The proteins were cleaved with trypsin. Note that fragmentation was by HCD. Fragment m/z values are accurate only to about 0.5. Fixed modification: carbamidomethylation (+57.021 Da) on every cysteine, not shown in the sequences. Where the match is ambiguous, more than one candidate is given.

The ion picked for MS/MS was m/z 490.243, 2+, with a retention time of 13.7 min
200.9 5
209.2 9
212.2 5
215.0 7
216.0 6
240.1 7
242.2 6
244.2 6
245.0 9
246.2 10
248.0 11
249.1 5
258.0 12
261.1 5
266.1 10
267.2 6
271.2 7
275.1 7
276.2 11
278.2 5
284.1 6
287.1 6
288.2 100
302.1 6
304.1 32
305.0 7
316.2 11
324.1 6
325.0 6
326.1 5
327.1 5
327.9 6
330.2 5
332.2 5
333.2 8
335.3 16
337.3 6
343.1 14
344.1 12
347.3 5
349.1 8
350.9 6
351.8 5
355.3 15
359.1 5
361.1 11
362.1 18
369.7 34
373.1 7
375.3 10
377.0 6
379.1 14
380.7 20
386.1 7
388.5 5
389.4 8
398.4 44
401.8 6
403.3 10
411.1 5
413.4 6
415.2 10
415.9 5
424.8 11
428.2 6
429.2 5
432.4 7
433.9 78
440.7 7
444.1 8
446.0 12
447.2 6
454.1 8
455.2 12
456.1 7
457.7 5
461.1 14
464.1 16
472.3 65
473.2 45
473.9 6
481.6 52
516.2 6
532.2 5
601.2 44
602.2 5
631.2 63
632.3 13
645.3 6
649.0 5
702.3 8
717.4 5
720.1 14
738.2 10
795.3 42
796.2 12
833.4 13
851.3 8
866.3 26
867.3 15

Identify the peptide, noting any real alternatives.
#1 IAGHHEGMK [secure, 99%]

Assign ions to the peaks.
242.2 = b3; 278.2 = y2; 335.3 = y3; 361.1 = b4-H2O; 369.7 = y6^2+; 379.1 = b4; 398.4 = y7^2+; 433.9 = y8^2+; 464.1 = y4; 481.6 = prec-H2O^2+; 516.2 = b5; 601.2 = y5; 602.2 = y5 iso1; 645.3 = b6; 702.3 = b7; 738.2 = y6; 795.3 = y7; 796.2 = y7 iso1; 833.4 = b8; 866.3 = y8; 867.3 = y8 iso1

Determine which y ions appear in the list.
y2, y3, y4, y5, y6, y7 and y8.

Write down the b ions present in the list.
b3, b4, b5, b6, b7 and b8.